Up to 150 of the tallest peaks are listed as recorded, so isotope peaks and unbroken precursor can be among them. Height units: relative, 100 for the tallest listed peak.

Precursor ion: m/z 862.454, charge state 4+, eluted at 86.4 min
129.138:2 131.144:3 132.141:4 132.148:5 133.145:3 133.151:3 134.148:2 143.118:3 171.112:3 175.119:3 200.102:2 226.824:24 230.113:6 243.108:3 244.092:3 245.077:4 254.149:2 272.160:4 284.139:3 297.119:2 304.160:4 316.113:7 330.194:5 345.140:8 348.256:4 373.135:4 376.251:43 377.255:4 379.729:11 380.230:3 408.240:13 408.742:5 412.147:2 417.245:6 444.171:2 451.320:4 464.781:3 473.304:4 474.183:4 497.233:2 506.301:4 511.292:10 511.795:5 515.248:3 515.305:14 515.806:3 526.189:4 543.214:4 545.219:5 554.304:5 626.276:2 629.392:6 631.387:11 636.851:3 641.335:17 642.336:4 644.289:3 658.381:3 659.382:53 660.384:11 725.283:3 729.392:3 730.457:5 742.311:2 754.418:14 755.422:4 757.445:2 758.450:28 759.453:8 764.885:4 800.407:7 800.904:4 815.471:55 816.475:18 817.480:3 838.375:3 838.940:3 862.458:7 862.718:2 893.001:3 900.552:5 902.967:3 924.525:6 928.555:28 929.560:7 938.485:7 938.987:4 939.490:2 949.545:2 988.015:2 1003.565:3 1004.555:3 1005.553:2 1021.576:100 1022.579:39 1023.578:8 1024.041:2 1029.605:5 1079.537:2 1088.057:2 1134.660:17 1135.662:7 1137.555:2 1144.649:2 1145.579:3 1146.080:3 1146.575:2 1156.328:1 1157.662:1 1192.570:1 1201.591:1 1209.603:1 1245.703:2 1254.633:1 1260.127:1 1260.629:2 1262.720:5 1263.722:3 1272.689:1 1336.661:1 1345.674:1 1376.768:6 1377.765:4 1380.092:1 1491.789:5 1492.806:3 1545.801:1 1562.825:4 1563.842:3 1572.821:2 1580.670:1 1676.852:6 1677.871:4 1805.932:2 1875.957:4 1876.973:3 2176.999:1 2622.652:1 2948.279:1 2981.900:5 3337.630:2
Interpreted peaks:
  175.119 y1 +R
  304.160 y2 +E
  417.245 y3 +I
  554.304 y4 +H
  641.335 y5 +S
  754.418 y6 +I
  924.525 y8 +GI
  1021.576 y9 +P
  511.292 y9 2+
  1134.660 y10 +L
  1262.720 y11 +Q
  1376.768 y12 +N
  1491.789 y13 +D
  1562.825 y14 +A
  838.940 y15 2+ +N
  902.967 y16 2+ +Q
  1875.957 y17 +A
  938.485 y17 2+
  988.015 y18 2+ +V
  1088.057 y20 2+ +EA
  1145.579 y21 2+ +D
  1209.603 y22 2+ +Q
  1260.127 y23 2+ +T
  376.251 b1 +(+304.21)-A
  473.304 b2 +P
  659.382 b3 +W
  758.450 b4 +V
  815.471 b5 +G
  928.555 b6 +I
  1029.605 b7 +T
  1157.662 b8 +Q
  1272.689 b9 +D
  1003.565 y9-H2O
  1004.555 y9-NH3
  1245.703 y11-NH3
  1545.801 y14-NH3
  1079.537 y20-NH3 2+
  1336.661 y25-NH3 2+
  348.256 a1
  631.387 a3
  730.457 a4
  862.458 prec 4+
  143.118 int. GI-CO
  171.112 int. GI
  200.102 int. AQ
  230.113 int. TQ
  243.108 int. QN
  244.092 int. QD
  245.077 int. DE
  254.149 int. GIT-H2O
  272.160 int. GIT
  284.139 int. PW
  316.113 int. DEA
  345.140 int. TQD
  373.135 int. QDE
  444.171 int. QDEA
  474.183 int. TQDE
  129.138 tag reporter
  131.144 tag reporter
  132.141 tag reporter
  132.148 tag reporter
  133.145 tag reporter
  133.151 tag reporter
  134.148 tag reporter
  377.255 b1 13C
  511.795 y9 2+ 13C
  642.336 y5 13C
  660.384 b3 13C
  755.422 y6 13C
  759.453 b4 13C
  816.475 b5 13C
  817.480 b5 13C2
  929.560 b6 13C
  938.987 y17 2+ 13C
  939.490 y17 2+ 13C2
  1005.553 y9-NH3 13C
  1022.579 y9 13C
  1023.578 y9 13C2
  1135.662 y10 13C
  1146.080 y21 2+ 13C
  1146.575 y21 2+ 13C2
  1260.629 y23 2+ 13C
  1263.722 y11 13C
  1377.765 y12 13C
  1563.842 y14 13C
  1876.973 y17 13C
Top hit: (+304.21)-APWVGITQDEAVAQNADNQLPGIISHIER
Estimated probability: 99%
Molecular formula: C145[13C]7H241N41[15N]2O48
Calculated mass: 3445.7915 Da
Bonds covered: 26 of 28
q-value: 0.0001
Neutral mass: 3445.787 Da
Residues the ladder does not order: E10-A11, G22-I23

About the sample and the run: The digest was prepared with trypsin. MS used: Orbitrap Fusion Lumos.